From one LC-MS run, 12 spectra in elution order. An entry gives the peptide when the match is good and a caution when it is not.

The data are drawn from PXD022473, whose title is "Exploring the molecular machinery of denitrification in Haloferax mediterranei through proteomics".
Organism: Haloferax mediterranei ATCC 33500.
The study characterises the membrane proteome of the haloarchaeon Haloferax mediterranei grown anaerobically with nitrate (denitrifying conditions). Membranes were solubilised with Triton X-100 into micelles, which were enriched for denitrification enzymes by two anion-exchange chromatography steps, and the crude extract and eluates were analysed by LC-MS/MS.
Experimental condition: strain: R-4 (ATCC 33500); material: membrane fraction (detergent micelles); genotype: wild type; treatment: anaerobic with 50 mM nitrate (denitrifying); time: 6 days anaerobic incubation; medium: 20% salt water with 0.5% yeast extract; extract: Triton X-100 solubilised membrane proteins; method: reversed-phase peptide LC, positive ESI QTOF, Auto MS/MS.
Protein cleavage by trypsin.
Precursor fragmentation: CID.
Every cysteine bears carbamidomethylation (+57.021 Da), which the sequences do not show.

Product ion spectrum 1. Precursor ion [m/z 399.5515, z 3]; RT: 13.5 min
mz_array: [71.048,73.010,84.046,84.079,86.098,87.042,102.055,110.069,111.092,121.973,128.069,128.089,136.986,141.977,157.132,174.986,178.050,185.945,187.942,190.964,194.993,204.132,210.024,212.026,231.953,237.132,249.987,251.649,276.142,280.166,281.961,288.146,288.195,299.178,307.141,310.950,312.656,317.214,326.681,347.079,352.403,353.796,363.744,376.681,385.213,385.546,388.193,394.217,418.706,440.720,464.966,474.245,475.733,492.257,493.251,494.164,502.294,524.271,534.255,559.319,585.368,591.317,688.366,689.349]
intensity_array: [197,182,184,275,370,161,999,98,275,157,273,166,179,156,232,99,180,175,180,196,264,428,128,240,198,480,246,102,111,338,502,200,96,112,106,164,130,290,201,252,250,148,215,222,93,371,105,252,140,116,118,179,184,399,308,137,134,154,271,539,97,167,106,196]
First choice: HVTK(carb)EGGQLGK [0.90]
Monoisotopic mass: 1195.6309 Da; Organism: Haloferax mediterranei
Fragment annotation: 102.055 is Imm-E, 559.319 is y6+, 237.132 is b2+, 204.132 is y2+, 492.257 is b4-NH3+, 86.098 is Imm-L/I, 280.166 is y6++, 317.214 is y3+, 84.079 is Imm-K-NH3, 376.681 is b7++, 502.294 is y5+, 440.720 is b8++, 688.366 is y7+, 251.649 is y5++, 110.069 is Imm-H

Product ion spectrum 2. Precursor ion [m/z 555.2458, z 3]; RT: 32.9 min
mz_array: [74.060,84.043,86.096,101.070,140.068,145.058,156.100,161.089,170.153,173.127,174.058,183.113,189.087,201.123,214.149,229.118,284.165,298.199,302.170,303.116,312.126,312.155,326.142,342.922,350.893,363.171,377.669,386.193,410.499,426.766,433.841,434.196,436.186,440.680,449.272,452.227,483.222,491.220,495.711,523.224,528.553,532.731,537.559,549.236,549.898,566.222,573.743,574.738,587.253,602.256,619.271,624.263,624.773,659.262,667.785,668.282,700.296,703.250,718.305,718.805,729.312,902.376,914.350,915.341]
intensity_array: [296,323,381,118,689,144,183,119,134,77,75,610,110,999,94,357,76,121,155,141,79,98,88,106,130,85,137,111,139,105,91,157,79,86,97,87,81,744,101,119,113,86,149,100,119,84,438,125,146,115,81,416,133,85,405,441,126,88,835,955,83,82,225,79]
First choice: EVTSTGYGDLQGGSDR with a sodium ion in place of a proton (+21.982 Da); the site is not settled [0.40]
Fragment annotation: 201.123 is a2+, 718.805 is y14++ 13C, 718.305 is y14++, 491.220 is y5+, 668.282 is y13++ 13C, 573.743 is y11++, 624.263 is y12++, 667.785 is y13++, 86.096 is Imm-L/I, 229.118 is b2+, 84.043 is Imm-E-H2O, 74.060 is Imm-T, 914.350 is b9-H2O+, 434.196 is y4+, 302.170 is a3+, 101.070 is Imm-Q, 602.256 is y6-NH3+, 189.087 is internal-TS, 549.236 is precursor-H2O+++, 312.155 is b3-H2O+, 659.262 is y13-NH3++, 619.271 is y6+

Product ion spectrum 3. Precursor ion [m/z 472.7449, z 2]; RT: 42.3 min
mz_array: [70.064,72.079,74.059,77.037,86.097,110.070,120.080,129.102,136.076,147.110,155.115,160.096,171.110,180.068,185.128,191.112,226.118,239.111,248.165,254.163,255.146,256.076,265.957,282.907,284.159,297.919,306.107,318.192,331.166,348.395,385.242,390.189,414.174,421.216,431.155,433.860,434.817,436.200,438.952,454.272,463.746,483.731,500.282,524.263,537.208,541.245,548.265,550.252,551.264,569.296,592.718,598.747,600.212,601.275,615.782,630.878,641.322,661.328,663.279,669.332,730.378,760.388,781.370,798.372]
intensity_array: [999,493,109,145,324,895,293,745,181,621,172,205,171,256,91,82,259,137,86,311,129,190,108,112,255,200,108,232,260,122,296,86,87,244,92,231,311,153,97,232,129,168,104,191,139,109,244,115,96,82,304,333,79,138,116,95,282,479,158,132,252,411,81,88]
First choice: (fo)-GVVHEFTK [0.80]
Fragment annotation: 110.070 is Imm-H, 129.102 is y1-H2O+, 147.110 is y1+, 72.079 is Imm-V, 661.328 is y5+, 760.388 is y6+, 120.080 is Imm-F, 331.166 is y5++, 284.159 is b3+, 421.216 is b4+, 524.263 is y4+, 463.746 is precursor-H2O++, 550.252 is b5+, 74.059 is Imm-T, 798.372 is b7+, 414.174 is internal-HEF, 248.165 is y2+

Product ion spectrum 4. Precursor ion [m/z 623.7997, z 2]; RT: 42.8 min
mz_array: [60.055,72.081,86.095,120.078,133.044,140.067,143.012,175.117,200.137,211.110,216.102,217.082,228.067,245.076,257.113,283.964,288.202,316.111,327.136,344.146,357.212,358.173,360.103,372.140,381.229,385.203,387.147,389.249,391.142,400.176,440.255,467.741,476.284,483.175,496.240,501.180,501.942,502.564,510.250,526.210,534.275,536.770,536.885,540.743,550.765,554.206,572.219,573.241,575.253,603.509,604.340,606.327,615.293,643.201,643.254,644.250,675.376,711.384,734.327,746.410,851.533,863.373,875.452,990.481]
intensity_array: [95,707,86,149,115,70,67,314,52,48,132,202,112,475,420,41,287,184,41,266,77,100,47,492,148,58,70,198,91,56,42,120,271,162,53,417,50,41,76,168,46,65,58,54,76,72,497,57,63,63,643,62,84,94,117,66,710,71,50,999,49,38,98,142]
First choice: (fo)-EVDEAAQSTLR [0.90]
Monoisotopic mass: 1245.5837 Da; Organism: Haloferax mediterranei
Fragment annotation: 746.410 is y7+, 675.376 is y6+, 72.081 is Imm-V, 604.340 is y5+, 572.219 is b5+, 372.140 is b3+, 245.076 is internal-DE, 257.113 is b2+, 501.180 is b4+, 175.117 is y1+, 288.202 is y2+, 476.284 is y4+, 344.146 is a3+, 217.082 is internal-DE-CO, 389.249 is y3+, 316.111 is internal-DEA, 483.175 is b4-H2O+, 990.481 is y9+, 643.254 is b6+, 358.173 is internal-AAQS, 875.452 is y8+, 86.095 is Imm-L/I, 554.206 is b5-H2O+, 387.147 is internal-DEAA, 536.770 is y10-NH3++

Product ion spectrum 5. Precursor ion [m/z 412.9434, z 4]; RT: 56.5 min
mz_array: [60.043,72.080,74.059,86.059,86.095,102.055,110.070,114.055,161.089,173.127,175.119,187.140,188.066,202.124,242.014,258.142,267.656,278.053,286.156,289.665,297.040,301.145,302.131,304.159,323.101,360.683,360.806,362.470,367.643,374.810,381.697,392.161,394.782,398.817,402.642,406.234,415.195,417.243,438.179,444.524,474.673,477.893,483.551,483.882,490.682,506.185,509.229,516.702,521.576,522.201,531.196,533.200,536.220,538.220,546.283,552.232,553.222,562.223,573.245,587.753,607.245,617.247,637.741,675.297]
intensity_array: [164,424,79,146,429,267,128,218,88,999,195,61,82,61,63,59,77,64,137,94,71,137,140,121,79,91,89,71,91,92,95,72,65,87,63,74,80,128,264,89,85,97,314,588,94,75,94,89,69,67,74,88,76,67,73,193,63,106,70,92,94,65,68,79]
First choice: SIVGEHVDVEELER plus a calcium ion in place of two protons (+37.947 Da), site not determined [0.90]
Organism: Haloferax mediterranei
Fragment annotation: 173.127 is a2+, 86.095 is Imm-L/I, 72.080 is Imm-V, 483.551 is y12+++, 102.055 is Imm-E, 438.179 is b8++, 175.119 is y1+, 552.232 is b10++, 60.043 is a1+, 417.243 is y3+, 110.070 is Imm-H, 304.159 is y2+, 506.185 is b5-H2O+, 546.283 is y4+

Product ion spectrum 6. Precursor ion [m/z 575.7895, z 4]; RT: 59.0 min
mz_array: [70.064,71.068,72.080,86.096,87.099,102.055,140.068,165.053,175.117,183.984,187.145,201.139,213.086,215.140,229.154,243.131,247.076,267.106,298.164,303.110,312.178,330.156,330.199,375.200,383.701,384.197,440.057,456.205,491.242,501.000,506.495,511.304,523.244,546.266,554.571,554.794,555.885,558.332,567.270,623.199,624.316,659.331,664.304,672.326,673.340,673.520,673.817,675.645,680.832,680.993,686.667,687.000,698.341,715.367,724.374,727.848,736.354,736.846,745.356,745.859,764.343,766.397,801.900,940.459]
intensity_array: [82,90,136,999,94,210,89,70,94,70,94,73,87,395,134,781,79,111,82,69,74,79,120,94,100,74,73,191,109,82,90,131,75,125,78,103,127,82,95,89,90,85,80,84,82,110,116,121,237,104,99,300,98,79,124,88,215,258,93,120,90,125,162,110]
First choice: unassigned

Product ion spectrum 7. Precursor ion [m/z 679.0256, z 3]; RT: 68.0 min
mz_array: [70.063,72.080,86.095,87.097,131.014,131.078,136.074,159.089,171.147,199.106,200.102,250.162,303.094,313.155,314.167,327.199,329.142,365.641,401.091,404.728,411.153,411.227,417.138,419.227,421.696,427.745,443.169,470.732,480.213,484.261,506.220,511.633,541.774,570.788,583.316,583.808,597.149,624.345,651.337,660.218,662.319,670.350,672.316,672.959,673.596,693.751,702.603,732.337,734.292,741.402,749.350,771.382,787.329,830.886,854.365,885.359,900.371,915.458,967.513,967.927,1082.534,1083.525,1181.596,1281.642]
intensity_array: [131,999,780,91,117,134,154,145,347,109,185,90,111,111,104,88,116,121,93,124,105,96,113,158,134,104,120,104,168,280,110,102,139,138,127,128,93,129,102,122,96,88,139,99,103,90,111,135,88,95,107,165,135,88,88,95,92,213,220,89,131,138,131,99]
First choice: no reliable match

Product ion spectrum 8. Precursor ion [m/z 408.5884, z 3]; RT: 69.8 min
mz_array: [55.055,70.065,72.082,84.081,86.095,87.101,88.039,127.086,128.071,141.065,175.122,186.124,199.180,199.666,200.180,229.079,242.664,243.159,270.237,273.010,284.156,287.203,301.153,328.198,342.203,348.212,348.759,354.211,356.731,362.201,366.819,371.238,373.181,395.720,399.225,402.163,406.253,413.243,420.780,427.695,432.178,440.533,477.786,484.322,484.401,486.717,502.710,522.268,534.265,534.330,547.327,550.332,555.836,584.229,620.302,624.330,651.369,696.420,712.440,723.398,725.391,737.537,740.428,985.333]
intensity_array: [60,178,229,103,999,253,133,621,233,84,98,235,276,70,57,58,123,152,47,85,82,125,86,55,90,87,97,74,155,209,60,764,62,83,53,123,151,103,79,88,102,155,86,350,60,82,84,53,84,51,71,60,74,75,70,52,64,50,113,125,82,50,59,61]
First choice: LLDAVGK(carb)LPVR [0.90]
Monoisotopic mass: 1222.7398 Da; Organism: Haloferax mediterranei
Fragment annotation: 86.095 is Imm-L/I, 371.238 is y3+, 484.322 is y4+, 199.180 is a2+, 186.124 is y3++, 72.082 is Imm-V, 362.201 is b7-NH3++, 70.065 is Imm-P, 356.731 is y6++, 88.039 is Imm-D, 723.398 is b7-NH3+, 242.664 is y4++, 712.440 is y6+, 413.243 is b4+, 175.122 is y1+, 342.203 is b3+, 348.212 is y6-NH3++, 555.836 is y10++, 354.211 is y3-NH3+, 547.327 is y10-NH3++, 740.428 is b7+, 328.198 is internal-VGK(carb), 399.225 is internal-LDAV

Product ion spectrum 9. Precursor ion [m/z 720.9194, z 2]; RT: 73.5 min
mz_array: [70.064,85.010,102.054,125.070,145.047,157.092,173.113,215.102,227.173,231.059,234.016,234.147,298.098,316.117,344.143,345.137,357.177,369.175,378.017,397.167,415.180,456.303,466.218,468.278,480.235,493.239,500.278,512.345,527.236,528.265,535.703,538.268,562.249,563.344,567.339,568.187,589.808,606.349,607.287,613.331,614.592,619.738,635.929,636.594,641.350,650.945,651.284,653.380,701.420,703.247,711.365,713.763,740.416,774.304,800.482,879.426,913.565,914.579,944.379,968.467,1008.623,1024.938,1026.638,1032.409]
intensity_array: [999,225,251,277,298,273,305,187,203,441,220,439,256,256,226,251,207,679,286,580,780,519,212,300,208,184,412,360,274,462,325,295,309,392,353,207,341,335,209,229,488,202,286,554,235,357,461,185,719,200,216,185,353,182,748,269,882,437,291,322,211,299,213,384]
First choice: Q(deam)ADVIIVPGTIVSK [0.80]
Fragment annotation: 70.064 is Imm-P, 913.565 is y9+, 415.180 is b4+, 800.482 is y8+, 701.420 is y7+, 397.167 is b4-H2O+, 528.265 is b5+, 234.147 is y2+, 740.416 is b7+, 468.278 is internal-PGTIV, 316.117 is b3+, 298.098 is b3-H2O+, 102.054 is a1+, 641.350 is b6+, 1026.638 is y10+

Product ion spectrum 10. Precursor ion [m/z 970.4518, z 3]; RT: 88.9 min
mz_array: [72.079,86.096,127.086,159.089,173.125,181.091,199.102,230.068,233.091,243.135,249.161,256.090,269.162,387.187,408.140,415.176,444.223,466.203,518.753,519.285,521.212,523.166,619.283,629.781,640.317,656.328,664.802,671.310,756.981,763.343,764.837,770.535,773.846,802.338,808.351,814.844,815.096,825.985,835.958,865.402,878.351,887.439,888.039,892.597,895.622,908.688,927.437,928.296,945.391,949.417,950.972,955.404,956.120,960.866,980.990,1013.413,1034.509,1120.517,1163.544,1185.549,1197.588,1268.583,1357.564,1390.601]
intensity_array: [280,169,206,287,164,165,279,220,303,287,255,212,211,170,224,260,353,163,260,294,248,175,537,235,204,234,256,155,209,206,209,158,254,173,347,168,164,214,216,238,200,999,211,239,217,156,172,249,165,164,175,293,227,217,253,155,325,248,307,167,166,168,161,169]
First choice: LEIYDEDAPTENGVSLEFPK(carb)PMESR [0.40]
Fragment annotation: 887.439 is y7+, 619.283 is y5+, 444.223 is y7++, 1034.509 is y8+, 1163.544 is y9+, 519.285 is b4+, 243.135 is b2+, 72.079 is Imm-V, 980.990 is y17++, 408.140 is internal-YDE, 763.343 is b6+, 523.166 is internal-YDED, 387.187 is y6-NH3++, 1390.601 is b12+, 86.096 is Imm-L/I, 1268.583 is y22-H2O++, 1185.549 is b21-H2O++, 949.417 is b8+

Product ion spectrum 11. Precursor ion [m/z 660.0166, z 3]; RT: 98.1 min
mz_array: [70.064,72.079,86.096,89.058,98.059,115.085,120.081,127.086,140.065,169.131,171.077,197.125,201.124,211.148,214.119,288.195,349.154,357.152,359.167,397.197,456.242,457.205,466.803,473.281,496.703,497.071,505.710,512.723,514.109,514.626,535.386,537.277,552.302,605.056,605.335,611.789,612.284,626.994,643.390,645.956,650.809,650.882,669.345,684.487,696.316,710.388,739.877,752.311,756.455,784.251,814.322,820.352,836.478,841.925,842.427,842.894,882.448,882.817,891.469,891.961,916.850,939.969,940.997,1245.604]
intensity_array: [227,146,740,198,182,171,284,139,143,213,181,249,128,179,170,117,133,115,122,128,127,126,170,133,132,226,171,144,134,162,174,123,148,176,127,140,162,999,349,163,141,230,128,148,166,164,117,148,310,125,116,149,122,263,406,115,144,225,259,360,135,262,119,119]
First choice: VPVYDGNLDNIIGIANIR with a sodium ion in place of a proton (+21.982 Da) (unlocalised) [0.40]
Fragment annotation: 626.994 is y17+++, 86.096 is Imm-L/I, 842.427 is y15++ 13C, 643.390 is y6+, 841.925 is y15++, 939.969 is y17++, 891.469 is y16++, 197.125 is b2+, 70.064 is Imm-P, 169.131 is a2+, 72.079 is Imm-V, 882.448 is y16-H2O++, 473.281 is y4+, 456.242 is internal-LDNI, 457.205 is internal-NLDN

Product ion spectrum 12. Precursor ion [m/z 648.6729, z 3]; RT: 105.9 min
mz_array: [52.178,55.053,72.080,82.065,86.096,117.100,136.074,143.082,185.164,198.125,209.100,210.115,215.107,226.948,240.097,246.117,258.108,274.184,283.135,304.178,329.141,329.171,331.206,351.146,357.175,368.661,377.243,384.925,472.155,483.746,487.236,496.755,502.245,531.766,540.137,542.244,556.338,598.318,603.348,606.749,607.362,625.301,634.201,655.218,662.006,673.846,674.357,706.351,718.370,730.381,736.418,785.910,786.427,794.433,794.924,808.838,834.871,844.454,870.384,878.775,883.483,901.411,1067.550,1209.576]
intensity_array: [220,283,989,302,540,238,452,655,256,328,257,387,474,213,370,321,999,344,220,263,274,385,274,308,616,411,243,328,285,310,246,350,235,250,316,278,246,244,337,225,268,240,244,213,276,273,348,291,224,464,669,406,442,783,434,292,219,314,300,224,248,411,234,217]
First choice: (carb)-DVVQLAAHNAFQYIGVR [0.85]
Monoisotopic mass: 1943.0013 Da; Organism: Haloferax mediterranei
Fragment annotation: 258.108 is b2+, 72.080 is Imm-V, 794.433 is y14++, 357.175 is b3+, 86.096 is Imm-L/I, 730.381 is y13++, 136.074 is Imm-Y, 785.910 is y14-NH3++, 240.097 is b2-H2O+, 274.184 is y2+, 331.206 is y3+, 673.846 is y12++, 607.362 is y5+, 304.178 is y5++, 531.766 is b10++, 487.236 is b9-H2O++, 598.318 is b5+, 1067.550 is y9+, 718.370 is y6-NH3+, 1209.576 is b11+